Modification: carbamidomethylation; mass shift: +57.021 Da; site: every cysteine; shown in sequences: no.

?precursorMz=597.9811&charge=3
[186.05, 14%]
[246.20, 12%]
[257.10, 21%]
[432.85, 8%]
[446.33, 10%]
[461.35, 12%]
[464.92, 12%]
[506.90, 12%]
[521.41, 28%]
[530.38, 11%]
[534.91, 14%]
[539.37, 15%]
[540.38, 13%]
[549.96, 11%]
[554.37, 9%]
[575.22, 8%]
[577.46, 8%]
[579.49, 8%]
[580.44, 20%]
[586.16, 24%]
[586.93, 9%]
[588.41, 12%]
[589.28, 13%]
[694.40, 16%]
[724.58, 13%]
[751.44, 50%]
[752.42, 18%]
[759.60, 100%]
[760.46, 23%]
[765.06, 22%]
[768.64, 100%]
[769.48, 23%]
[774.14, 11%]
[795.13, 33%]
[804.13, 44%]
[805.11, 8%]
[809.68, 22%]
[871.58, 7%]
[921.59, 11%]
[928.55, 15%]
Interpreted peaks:
y2 +AR	246.20
y4 +SI	446.33
y6 +TM[Oxidation]	694.40
y7 +G	751.44
y8 2+ +L	432.85
y9 +G	921.59
y9 2+	461.35
y10 2+ +F	534.91
y15 2+	768.64
y16 2+ +A	804.13
b2 +NA	186.05
b3 +A	257.10
b6 +PSI	554.37
b8 +GL	724.58
b9 +F	871.58
b10 +G	928.55
b10 2+	464.92
b11 2+ +L	521.41
b12 2+ +G	549.96
b16 2+	774.14
b17 2+ +A	809.68
y15-H2O 2+	759.60
y16-H2O 2+	795.13
b16-H2O 2+	765.06
y7 13C	752.42
Best candidate: NAAPSIGLFGLGTM[Oxidation]SIAR
ID confidence: 99%
PTMs: oxidation on M14
Molecular formula: C78H130N22O24S
Calculated mass: 1790.9349 Da
Error: -7.5 ppm
Matched intensity: 75%
Bonds covered: 11 of 17
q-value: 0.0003
Order not fixed by the main ion series: N1-A2, P4-I6, G7-L8, T13-M14, S15-I16

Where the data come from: Biological source: Chlamydomonas reinhardtii. Co-fractionation mass spectrometry (CF-MS) of Chlamydomonas reinhardtii native protein extracts, used to find conserved plant protein complexes. Whole-organism extract of strain UTEX 90 was separated by size exclusion and by ion exchange chromatography. An attempted nuclear extract of the cell-wall-less strain UTEX 2337 was separated by size exclusion. Each fraction was analysed by LC-MS/MS. Conditions of this sample: run type: fraction series; strain: UTEX 2337 (cell wall-less); material: whole cells; extract: nuclear extract (CelLytic PN kit); method: size exclusion fractionation (BioSep-SEC-s4000), Orbitrap Fusion; fraction: 34. Proteolysis was carried out with trypsin. Fragments were measured at unit resolution, so match them within 0.5 m/z.